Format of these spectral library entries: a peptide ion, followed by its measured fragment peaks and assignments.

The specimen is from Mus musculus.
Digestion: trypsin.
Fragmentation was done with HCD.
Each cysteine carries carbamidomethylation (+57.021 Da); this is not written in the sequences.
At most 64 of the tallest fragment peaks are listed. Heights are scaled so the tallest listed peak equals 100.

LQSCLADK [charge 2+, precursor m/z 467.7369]
105.066: 16
110.429: 15
129.102: 34 = y1-H2O+
130.087: 56 = y1-NH3+
131.118: 100
133.729: 16
135.104: 32
144.002: 14
147.113: 22 = y1+
196.845: 19
208.097: 29
223.150: 14
242.150: 18 = b2+
246.128: 18
248.070: 66
262.140: 76 = y2+
333.177: 85 = y3+
341.092: 23
359.102: 25
359.132: 15
361.154: 30 = internal-SCL
682.168: 17
693.325: 26 = y6+
729.869: 17
756.994: 17
804.358: 28 = y7-NH3+
857.255: 16
860.155: 16
914.914: 19
Certainty: near certain

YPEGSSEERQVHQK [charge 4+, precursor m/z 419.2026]
101.071: 5 = imm Q
102.055: 8 = imm E
110.072: 20 = imm H
113.071: 1
117.066: 2 = internal-GS-CO
119.049: 9
120.081: 3
129.066: 3
129.102: 15 = y1-H2O+
130.086: 8 = y1-NH3+
135.122: 4
136.076: 100 = imm Y
136.106: 2
141.066: 3
145.061: 2 = internal-GS
147.044: 9
147.076: 4
147.113: 6 = y1+
149.023: 8
153.133: 2
155.093: 3
157.134: 2
169.061: 4
185.165: 4
191.118: 2
199.108: 15 = internal-PE-CO
227.103: 6 = internal-PE
233.128: 4 = a2+
239.151: 5
240.134: 4
246.182: 2
249.160: 9
257.161: 7 = y2-H2O+
258.145: 12 = y2-NH3+
261.123: 2 = b2+
266.125: 4 = internal-HQ
275.171: 5 = y2+
284.124: 2 = internal-PEG
378.437: 3 = y13++++
378.687: 2 = y13++++ M+1
412.231: 5 = y3+
415.194: 2 = internal-EER
462.756: 2 = y7++
503.281: 2
506.743: 2
527.276: 3 = y8++
561.299: 10
562.274: 1 = y9-NH3++
569.765: 2
570.793: 5 = y9++
578.772: 2
626.362: 3
642.818: 4 = y11++
643.324: 4 = y11++ M+1
650.338: 2
698.831: 2 = y12-NH3++
707.337: 2 = y12++
724.362: 4
729.352: 2
774.336: 2
845.411: 2
873.405: 3
974.457: 2
1002.448: 2
Certainty: near certain